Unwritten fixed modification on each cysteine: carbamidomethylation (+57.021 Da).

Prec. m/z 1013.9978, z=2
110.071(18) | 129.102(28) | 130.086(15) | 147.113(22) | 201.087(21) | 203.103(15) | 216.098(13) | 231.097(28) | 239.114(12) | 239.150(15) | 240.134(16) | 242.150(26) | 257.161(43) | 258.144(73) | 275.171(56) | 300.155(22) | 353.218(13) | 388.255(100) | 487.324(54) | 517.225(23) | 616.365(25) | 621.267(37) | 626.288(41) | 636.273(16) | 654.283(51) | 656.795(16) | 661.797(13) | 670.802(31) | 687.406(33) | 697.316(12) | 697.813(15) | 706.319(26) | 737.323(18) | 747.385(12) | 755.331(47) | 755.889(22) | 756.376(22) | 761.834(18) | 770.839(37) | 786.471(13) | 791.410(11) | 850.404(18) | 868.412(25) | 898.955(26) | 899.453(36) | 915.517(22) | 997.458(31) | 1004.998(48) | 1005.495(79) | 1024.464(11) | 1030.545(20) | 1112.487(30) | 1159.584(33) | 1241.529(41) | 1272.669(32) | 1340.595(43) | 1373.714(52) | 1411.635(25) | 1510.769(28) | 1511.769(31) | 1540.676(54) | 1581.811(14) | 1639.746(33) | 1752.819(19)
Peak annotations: 147.113 (y1 +K) | 275.171 (y2 +Q) | 388.255 (y3 +L) | 487.324 (y4 +V) | 616.365 (y5 +E) | 687.406 (y6 +A) | 786.471 (y7 +V) | 915.517 (y8 +E) | 1030.545 (y9 +D) | 1159.584 (y10 +E) | 1272.669 (y11 +L) | 1373.714 (y12 +T) | 1510.769 (y13 +H) | 755.889 (y13²⁺) | 1581.811 (y14 +A) | 791.410 (y14²⁺) | 898.955 (y16²⁺ +SQ) | 231.097 (b2 +TE) | 517.225 (b5 +SQA) | 654.283 (b6 +H) | 755.331 (b7 +T) | 868.412 (b8 +L) | 997.458 (b9 +E) | 1112.487 (b10 +D) | 1241.529 (b11 +E) | 621.267 (b11²⁺) | 1340.595 (b12 +V) | 670.802 (b12²⁺) | 1411.635 (b13 +A) | 706.319 (b13²⁺) | 1540.676 (b14 +E) | 770.839 (b14²⁺) | 1639.746 (b15 +V) | 1752.819 (b16 +L) | 129.102 (y1-H2O) | 130.086 (y1-NH3) | 257.161 (y2-H2O) | 258.144 (y2-NH3) | 636.273 (b6-H2O) | 737.323 (b7-H2O) | 850.404 (b8-H2O) | 661.797 (b12-H2O²⁺) | 697.316 (b13-H2O²⁺) | 697.813 (b13-NH3²⁺) | 761.834 (b14-H2O²⁺) | 203.103 (a2) | 626.288 (a6) | 1004.998 (parent-H2O²⁺) | 1005.495 (parent-NH3²⁺) | 201.087 (int AE) | 216.098 (int SQ) | 239.114 (int HT) | 242.150 (int LQ) | 300.155 (int EVA) | 110.071 (imm(H)) | 899.453 (y16²⁺ isotope) | 1511.769 (y13 isotope)
Candidates: {"TESQAHTLEDEVAEVLQK": "secure, 99%"}
Modified residues: none; Monoisotopic mass: 2025.9855 Da; Precursor mass error: -2.2 ppm; Share of listed intensity explained: 94%; Protein match: Secretogranin-3 (SCG3, Q8WXD2); Residues: 182-199; Species: Homo sapiens; Measured neutral mass: 2025.981 Da

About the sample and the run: The biological material was derived from Homo sapiens. Note that fragmentation was by HCD.